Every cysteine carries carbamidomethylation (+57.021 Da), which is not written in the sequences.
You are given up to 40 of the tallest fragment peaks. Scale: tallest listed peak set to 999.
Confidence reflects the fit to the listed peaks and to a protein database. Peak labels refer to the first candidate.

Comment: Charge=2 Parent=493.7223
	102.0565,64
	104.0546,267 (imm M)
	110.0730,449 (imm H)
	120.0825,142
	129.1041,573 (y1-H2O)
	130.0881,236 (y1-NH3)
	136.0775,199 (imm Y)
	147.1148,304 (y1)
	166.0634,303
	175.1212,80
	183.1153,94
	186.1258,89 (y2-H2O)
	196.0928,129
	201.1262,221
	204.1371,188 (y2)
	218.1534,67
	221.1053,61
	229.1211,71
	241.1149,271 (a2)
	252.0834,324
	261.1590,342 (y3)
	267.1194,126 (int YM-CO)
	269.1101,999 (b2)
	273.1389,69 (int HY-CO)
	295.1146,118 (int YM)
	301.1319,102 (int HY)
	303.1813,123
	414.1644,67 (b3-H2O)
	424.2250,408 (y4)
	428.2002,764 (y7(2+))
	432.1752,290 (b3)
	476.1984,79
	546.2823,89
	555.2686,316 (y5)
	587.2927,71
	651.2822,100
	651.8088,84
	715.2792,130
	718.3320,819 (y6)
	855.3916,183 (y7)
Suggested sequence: MHYMYGGK
Probability correct: 99%
Formula: C44H63N11O11S2
Calculated mass: 985.4150 Da
Precursor mass error: +15.2 ppm
Matched intensity: 76%
Bonds covered: 7 of 7
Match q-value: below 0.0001
Precursor neutral mass: 985.430 Da
Order not fixed by the main ion series: none

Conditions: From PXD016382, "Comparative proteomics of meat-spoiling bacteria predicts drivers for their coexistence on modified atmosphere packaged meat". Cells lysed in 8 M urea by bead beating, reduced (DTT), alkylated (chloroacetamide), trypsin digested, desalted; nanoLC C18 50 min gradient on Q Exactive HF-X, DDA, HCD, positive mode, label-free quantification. Recorded for this sample: material: bacterial cells; medium: meat simulation medium; time: exponential growth phase. Protein cleavage by trypsin. Run on Q Exactive HF-X, fragmented with HCD.